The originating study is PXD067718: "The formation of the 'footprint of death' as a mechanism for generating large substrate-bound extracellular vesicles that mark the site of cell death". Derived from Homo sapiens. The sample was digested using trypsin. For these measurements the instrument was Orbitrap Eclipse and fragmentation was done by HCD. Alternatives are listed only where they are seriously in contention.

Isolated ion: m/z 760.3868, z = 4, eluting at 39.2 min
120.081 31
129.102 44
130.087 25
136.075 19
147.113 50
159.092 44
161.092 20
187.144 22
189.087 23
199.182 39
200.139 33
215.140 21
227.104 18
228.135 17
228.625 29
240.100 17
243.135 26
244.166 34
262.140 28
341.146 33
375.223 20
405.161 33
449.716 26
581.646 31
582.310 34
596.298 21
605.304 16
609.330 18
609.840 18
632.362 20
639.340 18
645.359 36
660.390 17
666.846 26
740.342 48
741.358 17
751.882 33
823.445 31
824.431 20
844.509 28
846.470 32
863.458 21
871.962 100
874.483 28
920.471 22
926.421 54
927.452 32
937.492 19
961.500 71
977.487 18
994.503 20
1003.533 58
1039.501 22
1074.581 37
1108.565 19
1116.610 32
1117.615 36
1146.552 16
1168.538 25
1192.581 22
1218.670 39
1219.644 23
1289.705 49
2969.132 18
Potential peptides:
1. NIDHM(ox)LWLEQPENIATC(cam)IALRPYPK (confidence 0.99)
Modified residues: oxidation on M5 and carbamidomethylation on C17 | Molecular formula: C136H212N36O39S2 | Error: +0.9 ppm | Share of listed intensity explained: 49% | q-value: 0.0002 | Taxon: Homo sapiens | Order taken from the database: N1-I2, D3-L6, E12-I14, C17-I18, A19-L20, R21-Y23
Peak identities: y1-H2O 129.102 | y1-NH3 130.087 | imm Y 136.075 | y1 147.113 | imm W 159.092 | a2 200.139 | int. LE-CO 215.140 | int. PE 227.104 | b2 228.135 | int. LE 243.135 | y2 244.166 | int. PEN 341.146 | y15+++ 581.646 | y10++ 609.840 | y11++ 645.359 | y5 660.390 | b6 740.342 | y14++ 823.445 | y7 844.509 | y15-NH3++ 863.458 | y15++ 871.962 | b7 926.421 | b8 1039.501 | y9 1117.615 | b9 1168.538 | y10 1218.670 | y11 1289.705